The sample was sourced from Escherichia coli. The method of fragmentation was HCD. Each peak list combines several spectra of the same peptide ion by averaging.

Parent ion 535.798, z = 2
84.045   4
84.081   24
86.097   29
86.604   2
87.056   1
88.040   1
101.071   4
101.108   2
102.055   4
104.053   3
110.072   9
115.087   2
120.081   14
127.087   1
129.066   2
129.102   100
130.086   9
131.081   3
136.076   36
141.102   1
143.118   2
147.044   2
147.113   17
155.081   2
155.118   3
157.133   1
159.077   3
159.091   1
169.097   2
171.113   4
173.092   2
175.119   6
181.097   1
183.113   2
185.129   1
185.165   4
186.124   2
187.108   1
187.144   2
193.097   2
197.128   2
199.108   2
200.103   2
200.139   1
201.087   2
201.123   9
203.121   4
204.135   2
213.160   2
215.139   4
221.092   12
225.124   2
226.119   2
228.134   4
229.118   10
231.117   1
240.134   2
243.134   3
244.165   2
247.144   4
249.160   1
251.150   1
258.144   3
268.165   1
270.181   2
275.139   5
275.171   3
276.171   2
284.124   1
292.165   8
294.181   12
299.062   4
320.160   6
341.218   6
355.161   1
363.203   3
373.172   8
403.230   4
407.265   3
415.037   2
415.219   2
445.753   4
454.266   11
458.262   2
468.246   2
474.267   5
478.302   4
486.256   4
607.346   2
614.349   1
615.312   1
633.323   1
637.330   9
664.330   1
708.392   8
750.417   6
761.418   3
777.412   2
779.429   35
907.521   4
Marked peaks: E-H2O immonium (84.05) | K-NH3 immonium (84.08) | L/I immonium (86.10) | K immonium (101.11) | E immonium (102.06) | F immonium (120.08) | y1-H2O (129.10) | y1-NH3 (130.09) | Y immonium (136.08) | y1 (147.11) | b2-NH3 (275.14) | y2-H2O (276.17) | b2 (292.17) | y2 (294.18) | b3 (363.20) | int(ATEA) (373.17) | y3 (407.27) | int(TEAL) (415.22) | y8-NH3^2 (445.75) | y8^2 (454.27) | y4 (478.30) | y5 (607.35) | b6 (664.33) | y6 (708.39) | y7-H2O (761.42) | b7 (777.41) | y7 (779.43) | y8 (907.52)
Leading candidate: YKATEALFK - 99%
Modifications: none | Formula: C51H79N11O14 | Monoisotopic mass: 1069.5808 Da | Intensity explained: 63% | Bond coverage: 8 of 8